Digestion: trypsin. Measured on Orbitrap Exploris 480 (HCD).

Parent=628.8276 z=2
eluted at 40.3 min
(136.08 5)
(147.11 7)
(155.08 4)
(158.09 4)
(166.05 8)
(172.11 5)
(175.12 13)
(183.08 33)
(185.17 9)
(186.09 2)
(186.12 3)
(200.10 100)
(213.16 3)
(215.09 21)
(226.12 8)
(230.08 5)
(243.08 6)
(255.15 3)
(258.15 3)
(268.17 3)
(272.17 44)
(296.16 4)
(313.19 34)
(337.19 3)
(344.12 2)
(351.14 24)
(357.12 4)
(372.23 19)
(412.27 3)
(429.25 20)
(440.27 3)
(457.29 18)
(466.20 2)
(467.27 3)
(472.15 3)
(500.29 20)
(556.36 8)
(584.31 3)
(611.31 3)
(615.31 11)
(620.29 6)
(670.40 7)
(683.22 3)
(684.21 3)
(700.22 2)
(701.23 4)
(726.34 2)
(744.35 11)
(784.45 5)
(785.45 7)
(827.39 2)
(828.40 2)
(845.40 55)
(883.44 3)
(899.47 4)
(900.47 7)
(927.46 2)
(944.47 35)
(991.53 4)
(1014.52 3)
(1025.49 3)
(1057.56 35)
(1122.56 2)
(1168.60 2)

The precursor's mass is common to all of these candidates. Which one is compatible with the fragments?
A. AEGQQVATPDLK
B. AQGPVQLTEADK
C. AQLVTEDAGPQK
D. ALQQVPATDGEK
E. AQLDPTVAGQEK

It's C: AQLVTEDAGPQK.

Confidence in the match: 0.99
Ions assigned: 147.11 = y1; 155.08 = internal GP; 172.11 = a2; 183.08 = b2-NH3; 185.17 = internal LV-CO; 200.10 = b2; 213.16 = internal LV; 226.12 = internal PQ; 258.15 = y2-NH3; 296.16 = b3-NH3; 313.19 = b3; 372.23 = y3; 429.25 = y4; 500.29 = y5; 584.31 = y11-H2O^2; 615.31 = y6; 726.34 = y7-H2O; 744.35 = y7; 827.39 = y8-H2O; 845.40 = y8; 944.47 = y9; 1057.56 = y10; 1168.60 = y11-NH3